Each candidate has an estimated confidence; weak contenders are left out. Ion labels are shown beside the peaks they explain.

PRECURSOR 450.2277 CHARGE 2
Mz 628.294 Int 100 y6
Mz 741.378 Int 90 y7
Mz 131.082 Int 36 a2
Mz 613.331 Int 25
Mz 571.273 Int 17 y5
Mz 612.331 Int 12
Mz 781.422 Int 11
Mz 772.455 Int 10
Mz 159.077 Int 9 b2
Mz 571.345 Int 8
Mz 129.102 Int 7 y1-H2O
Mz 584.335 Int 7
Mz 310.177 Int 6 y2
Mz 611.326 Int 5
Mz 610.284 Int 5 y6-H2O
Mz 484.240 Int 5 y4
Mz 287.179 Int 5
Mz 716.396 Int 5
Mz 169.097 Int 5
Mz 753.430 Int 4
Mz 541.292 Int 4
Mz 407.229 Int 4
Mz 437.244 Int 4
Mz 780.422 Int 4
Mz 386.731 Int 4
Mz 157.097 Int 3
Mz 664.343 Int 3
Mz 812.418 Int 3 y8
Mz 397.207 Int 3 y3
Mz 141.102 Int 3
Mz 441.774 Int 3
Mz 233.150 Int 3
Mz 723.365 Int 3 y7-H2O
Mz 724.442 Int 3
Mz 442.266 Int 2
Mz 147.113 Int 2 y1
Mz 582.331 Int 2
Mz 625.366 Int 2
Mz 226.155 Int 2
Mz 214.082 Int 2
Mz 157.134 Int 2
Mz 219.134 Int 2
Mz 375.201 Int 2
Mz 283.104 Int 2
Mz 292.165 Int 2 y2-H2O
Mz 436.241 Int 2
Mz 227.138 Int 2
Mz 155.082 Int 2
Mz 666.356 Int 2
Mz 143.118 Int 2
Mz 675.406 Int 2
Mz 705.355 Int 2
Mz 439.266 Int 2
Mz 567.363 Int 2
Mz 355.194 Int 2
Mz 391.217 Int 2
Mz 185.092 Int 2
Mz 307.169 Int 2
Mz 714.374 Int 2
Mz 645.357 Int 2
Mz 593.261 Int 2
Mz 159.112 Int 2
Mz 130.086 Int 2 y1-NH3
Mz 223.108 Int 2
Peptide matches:
  SALGSSSYK | 0.99
Monoisotopic mass: 898.4396 Da | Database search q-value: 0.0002 | Organism: Homo sapiens
Looks chimeric with: KPGVGKTTL/2 at m/z 450.78, with b2 226.16, y2 233.15, b5 439.27, b6 567.36, y7 675.41, y8 772.46

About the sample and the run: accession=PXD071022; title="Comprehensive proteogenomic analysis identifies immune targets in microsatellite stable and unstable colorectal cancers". The sample material stems from Homo sapiens. Sample conditions: material: primary tumor tissue (colon); clinical group: gastrointestinal stromal tumor; extract: HLA class I peptides (W6/32 immunoprecipitation). Keep in mind that nobody digested this sample with a protease before measuring it. Tandem mass spectra were obtained on Orbitrap Ascend.